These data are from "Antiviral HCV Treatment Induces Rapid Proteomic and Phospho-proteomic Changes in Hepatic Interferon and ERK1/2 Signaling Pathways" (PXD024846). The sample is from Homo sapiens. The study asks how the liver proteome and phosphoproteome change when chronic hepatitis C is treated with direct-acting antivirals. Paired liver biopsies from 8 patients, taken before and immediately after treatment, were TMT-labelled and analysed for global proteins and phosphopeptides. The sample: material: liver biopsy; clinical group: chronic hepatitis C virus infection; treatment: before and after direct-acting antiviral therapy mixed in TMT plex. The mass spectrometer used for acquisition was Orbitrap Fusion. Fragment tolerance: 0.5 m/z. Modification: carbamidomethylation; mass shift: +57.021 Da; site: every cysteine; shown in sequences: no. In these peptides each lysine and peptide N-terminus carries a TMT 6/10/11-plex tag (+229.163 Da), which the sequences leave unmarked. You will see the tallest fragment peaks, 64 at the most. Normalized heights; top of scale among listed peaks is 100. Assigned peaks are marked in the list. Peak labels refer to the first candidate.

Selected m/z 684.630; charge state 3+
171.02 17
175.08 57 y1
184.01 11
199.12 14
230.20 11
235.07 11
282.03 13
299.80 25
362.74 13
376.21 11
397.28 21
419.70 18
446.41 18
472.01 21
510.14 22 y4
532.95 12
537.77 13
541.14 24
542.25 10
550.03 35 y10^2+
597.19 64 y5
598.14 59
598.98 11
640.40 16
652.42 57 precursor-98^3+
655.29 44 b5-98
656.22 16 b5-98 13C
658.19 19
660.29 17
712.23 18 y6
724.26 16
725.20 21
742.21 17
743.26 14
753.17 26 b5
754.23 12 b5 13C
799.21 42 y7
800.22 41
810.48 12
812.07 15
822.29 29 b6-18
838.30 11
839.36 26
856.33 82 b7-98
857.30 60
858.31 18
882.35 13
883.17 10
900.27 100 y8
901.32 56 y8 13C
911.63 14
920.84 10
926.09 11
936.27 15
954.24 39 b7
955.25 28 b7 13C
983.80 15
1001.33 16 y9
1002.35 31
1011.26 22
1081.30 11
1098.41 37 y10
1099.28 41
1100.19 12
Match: LES(+79.97)GGSNPTTSDSYGDR
Posterior probability: 0.99
Formula: C77[13C]4H128N22[15N]O37P | Calculated monoisotopic mass: 2050.8684 Da | Backbone bonds with an ion: 9 of 16 | Organism: Homo sapiens